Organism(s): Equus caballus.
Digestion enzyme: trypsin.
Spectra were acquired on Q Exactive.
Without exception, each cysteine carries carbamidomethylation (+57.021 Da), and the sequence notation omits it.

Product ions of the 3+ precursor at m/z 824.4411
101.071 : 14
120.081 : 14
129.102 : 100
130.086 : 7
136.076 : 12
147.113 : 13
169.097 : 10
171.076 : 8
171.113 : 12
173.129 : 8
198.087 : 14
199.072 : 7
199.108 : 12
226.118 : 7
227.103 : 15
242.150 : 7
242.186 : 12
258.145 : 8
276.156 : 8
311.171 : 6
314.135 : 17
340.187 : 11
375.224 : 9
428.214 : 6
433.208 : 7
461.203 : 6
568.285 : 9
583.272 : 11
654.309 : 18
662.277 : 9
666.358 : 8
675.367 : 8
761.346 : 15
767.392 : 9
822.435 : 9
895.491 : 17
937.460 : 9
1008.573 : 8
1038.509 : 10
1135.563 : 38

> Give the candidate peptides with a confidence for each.
LKPELGGEALQSLPTDFSNVVEK
Estimated confidence: almost certain, 99%

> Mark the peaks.
imm. Q = 101.071; imm. F = 120.081; y(1)-18 = 129.102; y(1)-17 = 130.086; y(1) = 147.113; b(2) = 242.186; y(2)-18 = 258.145; y(2) = 276.156; int. PTD = 314.135; int. PEL = 340.187; y(3) = 375.224; int. PTDF = 461.203; y(10)^2 = 568.285; int. PELGGE = 583.272; int. PTDFSN = 662.277; y(6) = 675.367; y(7) = 822.435; b(9) = 895.491; y(8) = 937.460; b(10) = 1008.573; y(9) = 1038.509; y(10) = 1135.563

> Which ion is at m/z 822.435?
mz=822.435; ion=y(7); description=the last 7 residues (FSNVVEK), charge 1+

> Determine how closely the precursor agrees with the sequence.
From the calculated m/z, 824.4391, an error of +2.4 ppm follows.

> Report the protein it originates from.
Afamin (AFM, F7B3I5), residues 557 to 579.

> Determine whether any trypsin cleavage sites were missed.
No.